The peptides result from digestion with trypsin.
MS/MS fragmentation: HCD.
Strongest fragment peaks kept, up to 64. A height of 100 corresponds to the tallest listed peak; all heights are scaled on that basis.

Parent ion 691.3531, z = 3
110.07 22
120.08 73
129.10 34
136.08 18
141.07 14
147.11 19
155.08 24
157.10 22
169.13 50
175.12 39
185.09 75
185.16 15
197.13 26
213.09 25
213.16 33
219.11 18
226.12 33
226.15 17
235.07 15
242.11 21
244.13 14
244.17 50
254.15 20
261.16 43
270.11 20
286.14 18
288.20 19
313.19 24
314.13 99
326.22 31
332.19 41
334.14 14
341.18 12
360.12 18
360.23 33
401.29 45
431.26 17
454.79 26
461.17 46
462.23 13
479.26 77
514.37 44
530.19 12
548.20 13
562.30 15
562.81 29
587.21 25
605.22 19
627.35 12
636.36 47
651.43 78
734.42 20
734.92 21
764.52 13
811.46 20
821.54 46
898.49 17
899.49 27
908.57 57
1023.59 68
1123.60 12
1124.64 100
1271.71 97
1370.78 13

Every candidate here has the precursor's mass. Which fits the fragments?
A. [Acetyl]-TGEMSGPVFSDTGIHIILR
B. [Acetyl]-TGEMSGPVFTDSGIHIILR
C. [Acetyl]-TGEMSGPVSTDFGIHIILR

The answer is B. Counting the matched b and y ions gives 16 for A, 19 for B and 15 for C.

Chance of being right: 99%
Ions assigned: 175.12: y1 | 288.20: y2 | 401.29: y3 | 514.37: y4 | 651.43: y5 | 326.22: y5++ | 764.52: y6 | 821.54: y7 | 908.57: y8 | 454.79: y8++ | 1023.59: y9 | 1124.64: y10 | 1271.71: y11 | 636.36: y11++ | 1370.78: y12 | 734.42: y13++ | 461.17: b4 | 548.20: b5 | 605.22: b6 | 627.35: y11-H2O++ | 530.19: b5-H2O | 587.21: b6-H2O | 155.08: int(GP) | 169.13: int(PV-CO) | 197.13: int(PV) | 242.11: int(SGP) | 254.15: int(GPV) | 341.18: int(SGPV) | 110.07: immonium H | 120.08: immonium F | 734.92: y13++ isotope